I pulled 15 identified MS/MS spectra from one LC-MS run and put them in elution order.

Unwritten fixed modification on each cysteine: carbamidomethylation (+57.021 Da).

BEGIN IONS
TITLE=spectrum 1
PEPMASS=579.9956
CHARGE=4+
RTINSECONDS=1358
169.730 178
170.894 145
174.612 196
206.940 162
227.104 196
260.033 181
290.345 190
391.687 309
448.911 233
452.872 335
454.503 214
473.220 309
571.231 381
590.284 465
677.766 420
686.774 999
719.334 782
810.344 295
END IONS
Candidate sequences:
* SREDQGHSEDSGSPEEGDDRK, probability 90%
Molecular formula: C88H137N31O43
Source protein: Rho GTPase-activating protein 30 (Arhgap30, Q640N3)
Residues: 812-832
Fragment annotation: int. PE (227.104); y8++ (473.220); b10++ (571.231); y5 (590.284); b13-H2O++ (677.766); b13++ (686.774); y6 (719.334); b7 (810.344)

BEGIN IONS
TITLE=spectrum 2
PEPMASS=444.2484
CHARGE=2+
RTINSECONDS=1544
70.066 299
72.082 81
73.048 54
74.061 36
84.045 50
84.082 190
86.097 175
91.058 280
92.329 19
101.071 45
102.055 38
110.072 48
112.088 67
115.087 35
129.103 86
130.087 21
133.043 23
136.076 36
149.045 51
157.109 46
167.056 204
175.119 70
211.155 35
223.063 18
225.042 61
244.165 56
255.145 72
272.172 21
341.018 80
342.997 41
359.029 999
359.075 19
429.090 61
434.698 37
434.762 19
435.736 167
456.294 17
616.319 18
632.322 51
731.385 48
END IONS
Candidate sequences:
* RVLSCPR, probability 99%
Molecular formula: C36H66N14O10S
Fragment annotation: imm. P (70.066); imm. V (72.082); imm. L/I (86.097); imm. R-NH3 (112.088); imm. C(cam) (133.043); y1-H2O (157.109); y1 (175.119); y2-NH3 (255.145); y2 (272.172); parent-NH3++ (435.736); b4 (456.294); b5 (616.319); y5 (632.322); y6 (731.385)

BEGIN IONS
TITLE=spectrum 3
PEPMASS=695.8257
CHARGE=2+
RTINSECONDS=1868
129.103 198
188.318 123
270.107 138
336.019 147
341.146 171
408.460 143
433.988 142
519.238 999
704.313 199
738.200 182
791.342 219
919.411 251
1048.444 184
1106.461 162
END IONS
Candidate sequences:
* LAGTEQSGQPCSR, probability 90%
Molecular formula: C54H91N19O22S
Source protein: Bridge-like lipid transfer protein family member 2 (Bltp2, Q5SYL3)
Residues: 1045-1057
Fragment annotation: y4 (519.238); y6 (704.313); y7 (791.342); y8 (919.411); y9 (1048.444)

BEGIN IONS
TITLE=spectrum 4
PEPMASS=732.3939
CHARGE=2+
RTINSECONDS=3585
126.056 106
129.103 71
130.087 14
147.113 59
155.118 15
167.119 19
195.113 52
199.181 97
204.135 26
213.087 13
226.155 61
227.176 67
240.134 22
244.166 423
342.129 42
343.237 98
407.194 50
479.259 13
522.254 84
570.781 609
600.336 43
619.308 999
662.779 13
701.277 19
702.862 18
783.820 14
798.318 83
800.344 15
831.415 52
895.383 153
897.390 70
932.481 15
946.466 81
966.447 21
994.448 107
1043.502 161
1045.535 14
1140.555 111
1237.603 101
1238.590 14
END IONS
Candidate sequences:
* ILPPPDSQSADVPK, probability 99%
Molecular formula: C65H106N16O22
Source protein: Gag protein (gag, Q7TQ39)
Residues: 528-541
Fragment annotation: y1-H2O (129.103); y1-NH3 (130.087); y1 (147.113); int. PP-CO (167.119); int. PP (195.113); a2 (199.181); int. PD (213.087); y2-H2O (226.155); b2 (227.176); y2 (244.166); y3 (343.237); int. PPPD (407.194); y10++ (522.254); y11++ (570.781); y12++ (619.308); y8 (831.415); y10 (1043.502); y11 (1140.555); y12 (1237.603)

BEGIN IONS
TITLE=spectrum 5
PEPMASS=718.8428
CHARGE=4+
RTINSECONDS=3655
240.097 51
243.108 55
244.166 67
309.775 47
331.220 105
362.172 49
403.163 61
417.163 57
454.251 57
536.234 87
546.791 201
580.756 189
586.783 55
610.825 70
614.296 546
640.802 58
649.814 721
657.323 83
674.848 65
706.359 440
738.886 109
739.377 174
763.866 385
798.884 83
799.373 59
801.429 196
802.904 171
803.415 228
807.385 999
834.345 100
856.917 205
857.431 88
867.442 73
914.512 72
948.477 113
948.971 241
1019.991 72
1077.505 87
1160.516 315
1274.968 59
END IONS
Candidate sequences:
* SAEESSKDPSAAVSDLAGGAAHTESADRR, probability 90%
Molecular formula: C114H186N38O49
Source protein: Protein ELYS (Ahctf1, Q8CJF7)
Residues: 2029-2057
Fragment annotation: y2 (331.220); b4 (417.163); b11-H2O++ (536.234); b12++ (580.756); y12++ (614.296); y13-H2O++ (640.802); y13++ (649.814); y14++ (706.359); y15++ (763.866); y16-NH3++ (798.884); y16++ (807.385); b8 (834.345); y17++ (856.917); y21++ (1019.991); y22++ (1077.505); b12 (1160.516)

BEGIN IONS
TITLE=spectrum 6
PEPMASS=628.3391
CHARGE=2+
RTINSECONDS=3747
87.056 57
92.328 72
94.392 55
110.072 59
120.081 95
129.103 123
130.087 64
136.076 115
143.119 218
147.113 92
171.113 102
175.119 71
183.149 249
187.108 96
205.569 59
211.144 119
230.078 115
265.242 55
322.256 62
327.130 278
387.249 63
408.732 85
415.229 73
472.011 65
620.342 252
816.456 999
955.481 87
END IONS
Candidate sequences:
* NDPLPVSTVGTR, probability 90%
Molecular formula: C53H90N16O19
Source protein: Integrator complex subunit 13 (IntS13, Q8QZV7)
Residues: 508-519
Fragment annotation: a1 (87.056); y1 (175.119); int. PL-CO (183.149); int. VS (187.108); int. PL (211.144); b2 (230.078); b3 (327.130); y8++ (408.732); y4-NH3 (415.229); y6 (620.342); y8 (816.456)

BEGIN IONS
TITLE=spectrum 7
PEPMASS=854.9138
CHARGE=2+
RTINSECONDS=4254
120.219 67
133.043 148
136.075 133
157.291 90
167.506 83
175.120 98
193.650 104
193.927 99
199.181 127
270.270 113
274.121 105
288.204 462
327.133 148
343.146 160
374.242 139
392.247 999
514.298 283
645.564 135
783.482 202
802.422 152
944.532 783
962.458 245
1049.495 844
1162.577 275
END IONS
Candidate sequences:
* (pyro)-QSQEEPEDLRPEIR, probability 90%
Molecular formula: C71H113N21O28
Source protein: Bcl-2-like protein 11 (Bcl2l11, O54918)
Residues: 132-145
Fragment annotation: y1 (175.120); y2 (288.204); b3 (327.133); y4 (514.298); y6 (783.482)

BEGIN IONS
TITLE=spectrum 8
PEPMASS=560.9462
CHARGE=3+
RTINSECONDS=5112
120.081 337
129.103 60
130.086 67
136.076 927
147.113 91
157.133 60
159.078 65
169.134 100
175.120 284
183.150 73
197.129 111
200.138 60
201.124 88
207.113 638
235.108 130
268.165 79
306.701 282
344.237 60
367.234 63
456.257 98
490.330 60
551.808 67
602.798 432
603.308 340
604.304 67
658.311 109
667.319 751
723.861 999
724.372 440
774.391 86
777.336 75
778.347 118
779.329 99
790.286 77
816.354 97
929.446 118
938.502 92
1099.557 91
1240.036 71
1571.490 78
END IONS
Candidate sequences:
* AYLEGECVEWLRR, probability 90%
Molecular formula: C74H113N21O22S
Fragment annotation: imm. Y (136.076); y1 (175.120); a2 (207.113); b2 (235.108); y9++ (602.798); y10-H2O++ (658.311); y10++ (667.319); y11++ (723.861)

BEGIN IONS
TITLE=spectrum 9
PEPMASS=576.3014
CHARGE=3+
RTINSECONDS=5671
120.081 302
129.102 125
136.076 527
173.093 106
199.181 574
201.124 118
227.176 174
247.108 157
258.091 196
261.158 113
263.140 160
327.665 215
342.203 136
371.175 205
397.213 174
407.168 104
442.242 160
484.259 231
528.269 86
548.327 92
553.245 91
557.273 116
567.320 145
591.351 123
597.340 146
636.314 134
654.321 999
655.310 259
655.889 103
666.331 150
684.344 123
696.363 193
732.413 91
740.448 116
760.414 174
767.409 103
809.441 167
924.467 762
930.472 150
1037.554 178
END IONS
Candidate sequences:
* EAPCILIYIPDGHTK, probability 90%
Molecular formula: C78H123N19O23S
Source protein: Bifunctional glutamate/proline--tRNA ligase (Eprs1, Q8CGC7)
Residues: 694-708
Fragment annotation: y1-H2O (129.102); imm. Y (136.076); a2 (173.093); y6++ (327.665); int. PCI (371.175); int. PDGH (407.168); y4 (442.242); int. PCIL (484.259); b5-H2O (553.245); y5 (557.273); y6-H2O (636.314); y6 (654.321); b6-H2O (666.331); b6 (684.344); int. PCILIY (760.414); y7 (767.409); y8 (930.472)
Likely interfering peptide: LLDIEGLYSK (2+, m/z 575.82): b2 (227.176); b3 (342.203); y3 (397.213); y5 (567.320); y6 (696.363); y7 (809.441); y8 (924.467); y9 (1037.554)

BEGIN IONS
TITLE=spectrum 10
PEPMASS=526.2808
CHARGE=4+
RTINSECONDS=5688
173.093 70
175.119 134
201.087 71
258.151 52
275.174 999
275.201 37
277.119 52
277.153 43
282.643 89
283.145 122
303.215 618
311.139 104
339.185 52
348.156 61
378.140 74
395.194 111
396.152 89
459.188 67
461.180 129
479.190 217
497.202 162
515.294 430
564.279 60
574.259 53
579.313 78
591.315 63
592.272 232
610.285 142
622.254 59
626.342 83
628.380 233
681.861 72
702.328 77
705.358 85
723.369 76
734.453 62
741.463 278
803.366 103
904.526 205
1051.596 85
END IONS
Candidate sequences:
* EEHTIIQAEFYLLPDKR, probability 99%
Molecular formula: C96H148N24O29
Fragment annotation: int. AE-CO (173.093); y1 (175.119); int. AE (201.087); y4++ (258.151); int. EF (277.119); int. FY-CO (283.145); y2 (303.215); int. FY (311.139); int. AEF (348.156); b3-H2O (378.140); b3 (396.152); b4-H2O (479.190); b4 (497.202); y4 (515.294); b5-H2O (592.272); b5 (610.285); y10++ (626.342); y5 (628.380); y11-NH3++ (681.861); b6-H2O (705.358); b6 (723.369); y6 (741.463); y7 (904.526); y8 (1051.596)

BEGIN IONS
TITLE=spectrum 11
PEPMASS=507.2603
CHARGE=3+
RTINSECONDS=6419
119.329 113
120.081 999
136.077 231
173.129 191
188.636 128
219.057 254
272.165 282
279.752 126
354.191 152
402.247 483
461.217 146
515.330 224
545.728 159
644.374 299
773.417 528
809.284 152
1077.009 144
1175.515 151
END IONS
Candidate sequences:
* QMNPYIEEILNR, probability 90%
Molecular formula: C66H106N18O21S
Source protein: Exportin-T (Xpot, Q9CRT8)
Residues: 559-570
Fragment annotation: imm. Y (136.077); y3 (402.247); y4 (515.330); y5 (644.374); y6 (773.417)

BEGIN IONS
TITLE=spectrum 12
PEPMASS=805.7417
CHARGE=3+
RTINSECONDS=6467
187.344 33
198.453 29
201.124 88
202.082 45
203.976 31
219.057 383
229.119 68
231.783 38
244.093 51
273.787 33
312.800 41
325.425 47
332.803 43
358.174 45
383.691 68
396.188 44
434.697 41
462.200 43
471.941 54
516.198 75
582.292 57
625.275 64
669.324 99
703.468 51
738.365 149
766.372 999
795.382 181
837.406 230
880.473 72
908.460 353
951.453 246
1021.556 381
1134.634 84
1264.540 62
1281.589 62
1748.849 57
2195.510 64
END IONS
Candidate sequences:
* DIMQHLGLILSNENAPSGGYSAK, probability 99%
Molecular formula: C104H167N29O35S
Source protein: human endogenous retrovirus K endopeptidase (gag, Q61213)
Residues: 764-786
Fragment annotation: a2 (201.124); int. SN (202.082); b2 (229.119); int. NE (244.093); y8++ (383.691); int. PSGGY (462.200); y6 (582.292); b5 (625.275); y7 (669.324); b6 (738.365); y8 (766.372); b7 (795.382); y9 (837.406); a8 (880.473); b8 (908.460); y10 (951.453); b9 (1021.556); b10 (1134.634); y13-NH3 (1264.540); y13 (1281.589)

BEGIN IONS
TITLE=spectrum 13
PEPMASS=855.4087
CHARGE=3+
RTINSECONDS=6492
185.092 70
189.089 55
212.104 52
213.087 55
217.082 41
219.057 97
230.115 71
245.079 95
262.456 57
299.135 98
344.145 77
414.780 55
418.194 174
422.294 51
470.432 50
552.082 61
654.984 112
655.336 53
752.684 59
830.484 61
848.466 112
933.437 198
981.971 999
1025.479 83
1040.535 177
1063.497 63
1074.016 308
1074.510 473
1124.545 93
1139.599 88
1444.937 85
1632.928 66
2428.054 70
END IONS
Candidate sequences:
* STQTPSPPCQAFNHYLSAMASIR, probability 90%
Molecular formula: C110H170N32O35S2
Source protein: Bcl-2-like protein 11 (Bcl2l11, O54918)
Residues: 109-131
Fragment annotation: int. PS (185.092); b2 (189.089); int. TQ-H2O (212.104); int. TQ (230.115); b3-H2O (299.135); b4 (418.194); y8 (848.466); y16++ (933.437); y17++ (981.971); y18++ (1025.479); y19++ (1074.016); y19++ iso1 (1074.510); y20++ (1124.545)

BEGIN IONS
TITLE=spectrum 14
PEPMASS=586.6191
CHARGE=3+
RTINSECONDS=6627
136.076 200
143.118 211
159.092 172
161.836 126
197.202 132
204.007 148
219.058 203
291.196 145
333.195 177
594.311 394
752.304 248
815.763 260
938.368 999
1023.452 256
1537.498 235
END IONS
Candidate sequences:
* DRDYMAEGLIFNWK, probability 90%
Molecular formula: C80H116N20O23S
Source protein: Phosphatidylinositol-3,5-bisphosphate 3-phosphatase MTMR14 (Mtmr14, Q8VEL2)
Residues: 259-272
Fragment annotation: imm. Y (136.076); imm. W (159.092); y2 (333.195); y4 (594.311); b6 (752.304); b8 (938.368)

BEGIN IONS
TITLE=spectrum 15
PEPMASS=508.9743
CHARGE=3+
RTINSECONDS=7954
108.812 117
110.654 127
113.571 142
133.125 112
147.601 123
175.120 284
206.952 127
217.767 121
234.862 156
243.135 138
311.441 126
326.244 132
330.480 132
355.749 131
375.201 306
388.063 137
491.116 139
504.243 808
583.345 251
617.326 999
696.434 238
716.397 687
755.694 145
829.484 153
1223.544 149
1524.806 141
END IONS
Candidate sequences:
* LLEQVLLVLEAER, probability 98%
Molecular formula: C69H121N17O21
Source protein: Nucleolar protein 9 (Nop9, Q8BMC4)
Residues: 331-343
Fragment annotation: y1 (175.120); int. LE (243.135); int. VLL (326.244); y3 (375.201); y4 (504.243); b5 (583.345); y5 (617.326); b6 (696.434); y6 (716.397); y7 (829.484)

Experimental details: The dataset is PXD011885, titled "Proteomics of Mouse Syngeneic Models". The sample is from Mus musculus. Ten commonly used mouse syngeneic tumor models were characterised by proteomics, alongside genomics and transcriptomics, to compare them with human tumors for immuno-oncology model selection. Cells grown in vitro and tumors grown in immunocompetent strain-matched mice were split into membrane-enriched and soluble fractions. These runs are membrane fractions, one per model. Sample details: strain: A20; tumor type: B cell lymphoma; extract: membrane-enriched fraction. Protease: trypsin. Spectra were recorded on Q Exactive using HCD fragmentation.